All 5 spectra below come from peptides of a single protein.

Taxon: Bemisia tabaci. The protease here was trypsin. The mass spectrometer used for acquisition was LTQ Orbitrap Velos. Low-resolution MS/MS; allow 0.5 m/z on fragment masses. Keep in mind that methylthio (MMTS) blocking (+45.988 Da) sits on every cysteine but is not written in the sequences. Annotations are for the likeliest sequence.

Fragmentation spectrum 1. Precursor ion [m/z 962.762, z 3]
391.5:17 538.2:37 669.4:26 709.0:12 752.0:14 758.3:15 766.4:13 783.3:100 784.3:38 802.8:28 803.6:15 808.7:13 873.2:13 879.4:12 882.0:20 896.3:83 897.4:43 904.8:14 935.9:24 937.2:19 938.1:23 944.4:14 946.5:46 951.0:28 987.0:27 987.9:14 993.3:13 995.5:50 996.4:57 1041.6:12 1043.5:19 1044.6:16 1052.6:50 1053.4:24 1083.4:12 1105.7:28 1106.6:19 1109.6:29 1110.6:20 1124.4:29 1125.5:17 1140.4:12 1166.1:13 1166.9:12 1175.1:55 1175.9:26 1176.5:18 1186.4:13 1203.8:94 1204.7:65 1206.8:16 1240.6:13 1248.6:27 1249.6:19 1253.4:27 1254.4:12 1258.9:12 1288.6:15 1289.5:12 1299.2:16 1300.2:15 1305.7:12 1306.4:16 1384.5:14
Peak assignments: {"y4": 538.2, "y5": 669.4, "y6": 783.3, "y7": 896.3, "y8": 995.5, "y9": 1124.4, "y10": 1253.4, "y11": 1384.5, "y20²⁺": 1186.4, "y22²⁺": 1288.6, "b6": 758.3, "b9": 1083.4, "b13²⁺": 752.0, "b15²⁺": 882.0, "b16²⁺": 946.5, "b17²⁺": 996.4, "b18²⁺": 1052.6, "b19²⁺": 1109.6, "b20²⁺": 1175.1, "b21²⁺": 1248.6, "b22²⁺": 1299.2, "y7-NH3": 879.4, "b17-H2O²⁺": 987.0, "b18-H2O²⁺": 1043.5, "b20-H2O²⁺": 1166.1, "y6 13C": 784.3, "y7 13C": 897.4, "y9 13C": 1125.5, "y10 13C": 1254.4}
Assignment: FYFGDKPLDM[Oxidation]NASMEEVINMFTDR
Match probability: 85%
Lower-ranked matches: FYFGDKPLDMNASM[Oxidation]EEVINMFTDR - 15%
The fragments leave the site open.

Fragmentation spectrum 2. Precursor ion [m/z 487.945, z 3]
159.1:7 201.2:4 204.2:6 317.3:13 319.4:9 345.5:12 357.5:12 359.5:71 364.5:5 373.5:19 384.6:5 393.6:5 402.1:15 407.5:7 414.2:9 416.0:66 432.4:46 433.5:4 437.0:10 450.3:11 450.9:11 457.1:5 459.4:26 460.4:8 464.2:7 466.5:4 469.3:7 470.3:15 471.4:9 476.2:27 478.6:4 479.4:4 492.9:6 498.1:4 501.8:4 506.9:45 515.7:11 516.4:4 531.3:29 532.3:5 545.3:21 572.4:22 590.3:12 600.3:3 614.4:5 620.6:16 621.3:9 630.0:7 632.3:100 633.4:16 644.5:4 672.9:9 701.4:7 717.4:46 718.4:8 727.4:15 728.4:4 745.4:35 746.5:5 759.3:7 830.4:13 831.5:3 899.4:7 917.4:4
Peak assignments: {"y2": 204.2, "y4": 432.4, "y5": 545.3, "y6": 632.3, "y7": 745.4, "y7²⁺": 373.5, "b4": 531.3, "b5": 717.4, "b5²⁺": 359.5, "b6": 830.4, "b6²⁺": 416.0, "b7": 917.4, "b7²⁺": 459.4, "b8²⁺": 515.7, "b9²⁺": 572.4, "b10²⁺": 630.0, "y4-H2O": 414.2, "y7-H2O": 727.4, "b7-H2O²⁺": 450.3, "b8-H2O²⁺": 506.9, "b10-NH3²⁺ or b10-H2O²⁺": 621.3, "imm(W)": 159.1, "y4 13C": 433.5, "b4 13C": 532.3, "y6 13C": 633.4, "b5 13C": 718.4, "y7 13C": 746.5, "b6 13C": 831.5}
Assignment: RLNFWLSLLDGK
Match probability: 99%
Lower-ranked matches: none

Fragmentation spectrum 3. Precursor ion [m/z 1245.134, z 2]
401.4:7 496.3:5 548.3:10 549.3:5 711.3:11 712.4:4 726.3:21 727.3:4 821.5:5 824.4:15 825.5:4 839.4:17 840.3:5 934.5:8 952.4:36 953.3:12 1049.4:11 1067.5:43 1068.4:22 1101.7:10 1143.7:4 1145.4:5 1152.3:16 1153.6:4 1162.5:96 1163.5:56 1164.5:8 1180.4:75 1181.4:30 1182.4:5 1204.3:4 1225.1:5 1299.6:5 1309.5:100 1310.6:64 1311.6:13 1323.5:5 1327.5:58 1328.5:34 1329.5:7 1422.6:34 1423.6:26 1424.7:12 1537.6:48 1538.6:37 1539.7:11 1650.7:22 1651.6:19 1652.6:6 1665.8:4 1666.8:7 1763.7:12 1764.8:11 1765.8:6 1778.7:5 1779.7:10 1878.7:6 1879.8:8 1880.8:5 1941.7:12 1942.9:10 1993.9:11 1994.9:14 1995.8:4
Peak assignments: {"y4": 548.3, "y5": 711.3, "y6": 824.4, "y9": 1162.5, "y10": 1309.5, "y11": 1422.6, "y13": 1650.7, "y14": 1763.7, "y15": 1878.7, "y16": 1993.9, "y18²⁺": 1101.7, "y19²⁺": 1152.3, "b5": 496.3, "b7": 726.3, "b8": 839.4, "b10": 1067.5, "b11": 1180.4, "b12": 1327.5, "b15": 1665.8, "b16": 1778.7, "b17": 1941.7, "y9-NH3": 1145.4, "b8-H2O": 821.5, "b10-H2O": 1049.4, "a12": 1299.6, "b9-H2O or y7-H2O": 934.5, "y7 or b9": 952.4, "y12 or b14": 1537.6, "y5 13C": 712.4, "b7 13C": 727.3, "y6 13C": 825.5, "b8 13C": 840.3, "b10 13C": 1068.4, "y9 13C": 1163.5, "b11 13C": 1181.4, "y10 13C": 1310.6, "b12 13C": 1328.5, "y11 13C": 1423.6, "y13 13C": 1651.6, "y14 13C": 1764.8, "y15 13C": 1879.8, "y16 13C": 1994.9}
Assignment: SVTHADDLLDIFPLQLYFPER
Match probability: 99%
Lower-ranked matches: none

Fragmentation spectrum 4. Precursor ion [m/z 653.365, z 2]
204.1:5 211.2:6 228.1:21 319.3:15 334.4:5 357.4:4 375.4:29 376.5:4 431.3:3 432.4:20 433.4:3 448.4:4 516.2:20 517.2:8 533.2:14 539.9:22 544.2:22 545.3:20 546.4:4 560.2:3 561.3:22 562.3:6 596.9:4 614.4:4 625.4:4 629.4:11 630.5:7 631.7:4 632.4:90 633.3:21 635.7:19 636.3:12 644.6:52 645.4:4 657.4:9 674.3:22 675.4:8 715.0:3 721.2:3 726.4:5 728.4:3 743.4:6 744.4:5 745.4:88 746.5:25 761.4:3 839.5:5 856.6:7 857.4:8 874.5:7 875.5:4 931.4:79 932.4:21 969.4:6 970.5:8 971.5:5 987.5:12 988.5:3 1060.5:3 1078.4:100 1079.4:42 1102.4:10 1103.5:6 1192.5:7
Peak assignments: {"y2": 204.1, "y3": 319.3, "y5": 545.3, "y6": 632.4, "y7": 745.4, "y8": 931.4, "y9": 1078.4, "y9²⁺": 539.9, "y10²⁺": 596.9, "b2": 228.1, "b4": 561.3, "b5": 674.3, "b6": 761.4, "b7": 874.5, "b8": 987.5, "y6-H2O": 614.4, "y7-NH3": 728.4, "y9-H2O": 1060.5, "b2-NH3": 211.2, "b4-NH3": 544.2, "b5-NH3": 657.4, "b6-H2O": 743.4, "b7-H2O": 856.6, "b7-NH3": 857.4, "b8-NH3": 970.5, "a4": 533.2, "parent-H2O²⁺": 644.6, "y5 13C": 546.4, "b4 13C": 562.3, "y6 13C": 633.3, "b5 13C": 675.4, "y7 13C": 746.5, "b7 13C": 875.5, "y8 13C": 932.4, "b8-NH3 13C": 971.5, "b8 13C": 988.5, "y9 13C": 1079.4}
Assignment: LNFWLSLLDGK
Match probability: 99%
Lower-ranked matches: none

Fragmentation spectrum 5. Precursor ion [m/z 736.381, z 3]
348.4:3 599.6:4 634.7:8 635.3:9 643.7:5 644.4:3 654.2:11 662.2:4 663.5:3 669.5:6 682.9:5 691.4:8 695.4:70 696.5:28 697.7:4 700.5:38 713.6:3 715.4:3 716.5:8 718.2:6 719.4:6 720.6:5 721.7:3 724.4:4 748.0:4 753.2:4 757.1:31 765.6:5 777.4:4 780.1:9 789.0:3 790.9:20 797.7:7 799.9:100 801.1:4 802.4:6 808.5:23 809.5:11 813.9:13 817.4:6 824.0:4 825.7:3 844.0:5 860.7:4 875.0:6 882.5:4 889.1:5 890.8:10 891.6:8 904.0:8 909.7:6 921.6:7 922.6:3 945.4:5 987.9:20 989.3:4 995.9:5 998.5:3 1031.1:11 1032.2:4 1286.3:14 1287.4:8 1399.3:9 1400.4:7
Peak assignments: {"y6": 695.4, "y7": 808.5, "y8": 921.6, "y12²⁺": 663.5, "b7": 662.2, "b13": 1286.3, "b13²⁺": 643.7, "b14": 1399.3, "b14²⁺": 700.5, "b15²⁺": 757.1, "y12-H2O²⁺": 654.2, "b13-H2O²⁺": 634.7, "b14-H2O²⁺": 691.4, "b10 or b20²⁺": 1031.1, "y6 13C": 696.5, "y7 13C": 809.5, "y8 13C": 922.6, "b13 13C": 1287.4, "b14 13C": 1400.4}
Assignment: VISMSGSGYCPSAIIPPQLLK
Match probability: 99%
Lower-ranked matches: none

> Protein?
Carboxylic ester hydrolase (BEMITA_LOCUS12738, A0A9P0ALL6).

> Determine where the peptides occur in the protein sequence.
VISMSGSGYCPSAIIPPQLLK (230-250), FYFGDKPLDMNASMEEVINMFTDR (383-406), SVTHADDLLDIFPLQLYFPER (448-468), RLNFWLSLLDGK (531-542), LNFWLSLLDGK (532-542).

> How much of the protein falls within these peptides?
The peptides include 78 of the 556 residues of the protein (14%).